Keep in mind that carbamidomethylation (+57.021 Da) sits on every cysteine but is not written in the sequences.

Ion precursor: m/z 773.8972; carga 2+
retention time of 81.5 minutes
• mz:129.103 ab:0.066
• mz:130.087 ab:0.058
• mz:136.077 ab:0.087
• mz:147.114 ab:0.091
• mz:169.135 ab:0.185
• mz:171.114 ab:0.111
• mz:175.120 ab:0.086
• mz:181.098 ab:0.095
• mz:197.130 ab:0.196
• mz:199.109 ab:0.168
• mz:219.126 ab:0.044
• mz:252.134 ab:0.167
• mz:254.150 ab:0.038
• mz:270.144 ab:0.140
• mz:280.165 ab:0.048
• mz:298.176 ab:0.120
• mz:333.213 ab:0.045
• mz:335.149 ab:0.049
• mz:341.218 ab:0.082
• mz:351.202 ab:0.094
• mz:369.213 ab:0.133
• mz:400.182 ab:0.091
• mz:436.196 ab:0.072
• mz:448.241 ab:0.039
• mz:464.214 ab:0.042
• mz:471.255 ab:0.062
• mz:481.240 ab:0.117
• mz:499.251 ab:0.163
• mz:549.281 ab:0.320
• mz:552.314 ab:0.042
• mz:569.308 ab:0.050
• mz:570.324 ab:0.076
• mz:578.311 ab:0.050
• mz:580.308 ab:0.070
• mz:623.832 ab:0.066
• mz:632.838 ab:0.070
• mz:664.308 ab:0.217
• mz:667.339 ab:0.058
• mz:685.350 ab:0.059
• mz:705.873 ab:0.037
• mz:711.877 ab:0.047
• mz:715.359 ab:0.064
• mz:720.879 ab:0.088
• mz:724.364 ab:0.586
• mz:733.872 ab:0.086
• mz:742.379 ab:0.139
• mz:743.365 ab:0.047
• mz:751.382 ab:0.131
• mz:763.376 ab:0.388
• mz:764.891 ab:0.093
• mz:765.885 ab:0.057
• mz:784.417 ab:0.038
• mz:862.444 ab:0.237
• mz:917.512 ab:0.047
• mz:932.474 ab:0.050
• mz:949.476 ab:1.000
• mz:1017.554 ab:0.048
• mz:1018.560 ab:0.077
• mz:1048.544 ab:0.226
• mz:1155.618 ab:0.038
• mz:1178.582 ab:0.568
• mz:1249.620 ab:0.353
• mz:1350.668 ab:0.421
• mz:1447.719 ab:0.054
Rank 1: unidentified

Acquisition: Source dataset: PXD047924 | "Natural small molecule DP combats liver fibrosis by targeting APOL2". Biological source: Homo sapiens. Sample conditions: strain: LX-2; material: hepatic stellate cells (live-cell labeling); comparison: 20 µM DP-PT probe versus 20 µM DP-PT probe plus 100 µM DP. Digestion of the proteins employed trypsin. Mass spectrometer Q Exactive, fragmentation HCD.